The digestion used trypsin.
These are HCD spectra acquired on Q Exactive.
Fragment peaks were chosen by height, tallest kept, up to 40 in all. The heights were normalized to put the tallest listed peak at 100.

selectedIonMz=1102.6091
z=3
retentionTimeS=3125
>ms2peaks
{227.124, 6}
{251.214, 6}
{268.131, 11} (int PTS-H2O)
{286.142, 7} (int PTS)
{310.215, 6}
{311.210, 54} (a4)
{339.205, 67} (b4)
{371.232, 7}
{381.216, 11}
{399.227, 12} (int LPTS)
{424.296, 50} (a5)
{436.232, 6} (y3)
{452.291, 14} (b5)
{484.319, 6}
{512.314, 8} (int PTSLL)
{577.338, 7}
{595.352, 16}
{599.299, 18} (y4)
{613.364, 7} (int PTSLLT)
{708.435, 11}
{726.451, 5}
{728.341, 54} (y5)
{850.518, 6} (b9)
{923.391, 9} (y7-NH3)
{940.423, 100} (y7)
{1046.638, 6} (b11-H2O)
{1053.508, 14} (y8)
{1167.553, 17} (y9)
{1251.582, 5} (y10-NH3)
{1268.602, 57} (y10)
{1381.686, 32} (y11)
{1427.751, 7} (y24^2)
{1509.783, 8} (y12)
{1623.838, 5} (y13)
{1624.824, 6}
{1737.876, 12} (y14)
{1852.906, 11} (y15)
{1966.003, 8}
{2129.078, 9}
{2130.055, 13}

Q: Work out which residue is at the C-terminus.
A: Arginine (R)

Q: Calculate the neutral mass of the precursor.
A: Neutral mass: 3304.805 Da; formula: (m/z − 1.00728) × 3.

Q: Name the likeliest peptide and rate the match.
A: LPAGLPTSLLTLYLDNNKITNIPDEYFNR
Reliability: 0.90
Not ruled out: n/a

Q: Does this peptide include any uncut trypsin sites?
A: 1, C-terminal to K18.

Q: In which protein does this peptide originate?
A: Lumican (Lum, P51886, Rattus norvegicus), residues 199 to 227.

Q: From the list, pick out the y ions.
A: y3, y4, y5, y7, y8, y9, y10, y11, y12, y13, y14, y15 and y24.

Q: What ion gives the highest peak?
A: m/z 940.423 represents y7, namely the last 7 residues (PDEYFNR), charge 1+.